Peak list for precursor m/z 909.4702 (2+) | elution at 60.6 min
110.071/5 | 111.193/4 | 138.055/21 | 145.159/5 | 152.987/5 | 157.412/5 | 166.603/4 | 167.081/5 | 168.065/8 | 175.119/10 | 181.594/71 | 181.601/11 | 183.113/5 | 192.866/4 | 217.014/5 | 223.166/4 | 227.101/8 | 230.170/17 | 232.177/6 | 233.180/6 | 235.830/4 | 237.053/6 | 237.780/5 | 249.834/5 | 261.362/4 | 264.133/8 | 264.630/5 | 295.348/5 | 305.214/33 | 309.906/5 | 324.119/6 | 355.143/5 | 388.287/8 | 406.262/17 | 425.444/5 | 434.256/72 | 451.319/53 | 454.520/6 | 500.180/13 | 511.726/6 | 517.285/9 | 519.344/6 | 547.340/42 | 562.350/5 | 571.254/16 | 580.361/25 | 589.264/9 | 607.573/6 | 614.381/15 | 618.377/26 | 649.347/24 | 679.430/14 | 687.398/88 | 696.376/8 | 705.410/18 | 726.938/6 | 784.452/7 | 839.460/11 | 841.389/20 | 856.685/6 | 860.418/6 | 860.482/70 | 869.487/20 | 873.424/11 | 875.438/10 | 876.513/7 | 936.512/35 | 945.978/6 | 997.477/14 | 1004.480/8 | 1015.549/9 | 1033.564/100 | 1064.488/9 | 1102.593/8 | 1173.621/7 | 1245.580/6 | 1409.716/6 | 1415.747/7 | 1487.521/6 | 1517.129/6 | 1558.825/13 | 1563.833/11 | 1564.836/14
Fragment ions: 305.214 = tag ion, 355.143 = int PPC[+57.0215], 406.262 = a1+, 434.256 = b1+, 451.319 = y1+, 517.285 = y6++, 519.344 = a2+, 547.340 = b2+, 562.350 = y2-H2O+, 580.361 = y2+, 618.377 = b3+, 679.430 = y3+, 687.398 = b4-H3PO4+, 784.452 = b5-H3PO4+, 839.460 = y4+, 860.482 = precursor-H3PO4++, 936.512 = y5+, 1015.549 = y6-H2O+, 1033.564 = y6+, 1102.593 = y7-H3PO4+, 1173.621 = y8-H3PO4+
Proposed sequence: [+304.2071]-EIAS[+79.9663]PPC[+57.0215]VEK[+304.2071] - almost certain
Mods: a TMTpro tag on the N-terminus, phosphorylation on S4, carbamidomethylation on C7 and a TMTpro tag on K10; Calculated mass: 1816.9291 Da; Matched intensity: 52%; Backbone bonds with an ion: 9 of 9; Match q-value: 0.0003; Protein: Microtubule-associated protein (Map4, A0A0G2JFH2); Species: Mus musculus

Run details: Organism: Mus musculus. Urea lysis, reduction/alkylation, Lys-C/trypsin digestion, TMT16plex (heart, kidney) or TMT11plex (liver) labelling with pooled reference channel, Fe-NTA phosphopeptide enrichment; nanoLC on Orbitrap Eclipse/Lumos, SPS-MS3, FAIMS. Recorded for this sample: strain: Collaborative Cross strains (mixed in multiplex); material: heart; treatment: fasted 6 hours; extract: Fe-NTA phosphopeptide enrichment; multiplexed samples: male and female mice of 58 Collaborative Cross strains plus pooled reference. Peptides were generated by digestion with trypsin. Fragmentation method: HCD.